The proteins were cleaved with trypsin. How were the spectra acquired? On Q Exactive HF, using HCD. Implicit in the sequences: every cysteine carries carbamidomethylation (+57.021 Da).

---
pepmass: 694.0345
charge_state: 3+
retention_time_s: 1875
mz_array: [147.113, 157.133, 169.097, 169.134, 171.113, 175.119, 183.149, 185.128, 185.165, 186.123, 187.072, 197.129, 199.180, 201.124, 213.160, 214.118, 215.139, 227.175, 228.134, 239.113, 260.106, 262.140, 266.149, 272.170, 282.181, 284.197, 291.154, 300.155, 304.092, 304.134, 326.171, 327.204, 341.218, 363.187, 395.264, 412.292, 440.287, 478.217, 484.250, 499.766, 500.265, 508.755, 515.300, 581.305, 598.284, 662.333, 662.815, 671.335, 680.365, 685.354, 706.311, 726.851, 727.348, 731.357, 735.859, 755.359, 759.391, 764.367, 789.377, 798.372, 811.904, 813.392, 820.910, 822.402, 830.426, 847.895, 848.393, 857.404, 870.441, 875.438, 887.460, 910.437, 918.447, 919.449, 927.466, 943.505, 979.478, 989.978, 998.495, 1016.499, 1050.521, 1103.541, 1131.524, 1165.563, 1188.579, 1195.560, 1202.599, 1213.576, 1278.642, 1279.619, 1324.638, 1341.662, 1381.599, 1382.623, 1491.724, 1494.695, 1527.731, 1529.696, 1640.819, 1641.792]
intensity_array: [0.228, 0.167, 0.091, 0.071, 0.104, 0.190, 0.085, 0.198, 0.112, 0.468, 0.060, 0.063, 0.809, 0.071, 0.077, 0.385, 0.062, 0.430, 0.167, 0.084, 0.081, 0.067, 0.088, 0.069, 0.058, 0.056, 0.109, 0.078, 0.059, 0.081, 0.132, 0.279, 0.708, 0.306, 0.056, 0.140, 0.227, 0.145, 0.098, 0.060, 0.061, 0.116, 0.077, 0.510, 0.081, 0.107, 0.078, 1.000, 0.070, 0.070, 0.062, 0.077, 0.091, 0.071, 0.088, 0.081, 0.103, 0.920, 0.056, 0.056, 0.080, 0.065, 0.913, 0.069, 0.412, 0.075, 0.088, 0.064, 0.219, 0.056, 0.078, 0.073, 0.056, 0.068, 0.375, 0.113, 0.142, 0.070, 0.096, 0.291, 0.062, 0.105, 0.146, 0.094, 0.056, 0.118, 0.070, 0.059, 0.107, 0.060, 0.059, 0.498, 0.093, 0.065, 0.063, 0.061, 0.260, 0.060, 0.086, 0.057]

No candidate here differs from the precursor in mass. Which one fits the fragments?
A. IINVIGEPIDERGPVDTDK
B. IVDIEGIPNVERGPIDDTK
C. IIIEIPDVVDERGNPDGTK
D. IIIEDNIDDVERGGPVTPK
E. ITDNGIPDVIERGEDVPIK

A: IINVIGEPIDERGPVDTDK. Per candidate, the matched b and y ions number 21 for A, 4 for B, 3 for C, 3 for D and 2 for E.

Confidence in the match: near certain
Matched peaks:
m/z 147.113: y1
m/z 169.134: int. PV-CO
m/z 171.113: int. IG
m/z 185.165: int. VI-CO
m/z 186.123: int. NV-CO
m/z 187.072: int. GE
m/z 197.129: int. PV
m/z 199.180: a2
m/z 213.160: int. VI
m/z 214.118: int. NV
m/z 227.175: b2
m/z 228.134: int. IN
m/z 262.140: y2
m/z 300.155: int. IGE
m/z 326.171: int. PID
m/z 327.204: int. INV
m/z 341.218: b3
m/z 363.187: y3
m/z 412.292: a4
m/z 440.287: b4
m/z 478.217: y4
m/z 508.755: y9 2+
m/z 662.333: y12-H2O 2+
m/z 671.335: y12 2+
m/z 726.851: y13-H2O 2+
m/z 727.348: y13-NH3 2+
m/z 731.357: y7
m/z 735.859: y13 2+
m/z 755.359: y14-H2O 2+
m/z 764.367: y14 2+
m/z 811.904: y15-H2O 2+
m/z 820.910: y15 2+
m/z 870.441: y16 2+
m/z 887.460: y8
m/z 927.466: y17 2+
m/z 998.495: y9-H2O
m/z 1016.499: y9
m/z 1131.524: y10
m/z 1324.638: y12-NH3
m/z 1341.662: y12
m/z 1527.731: y14
m/z 1640.819: y15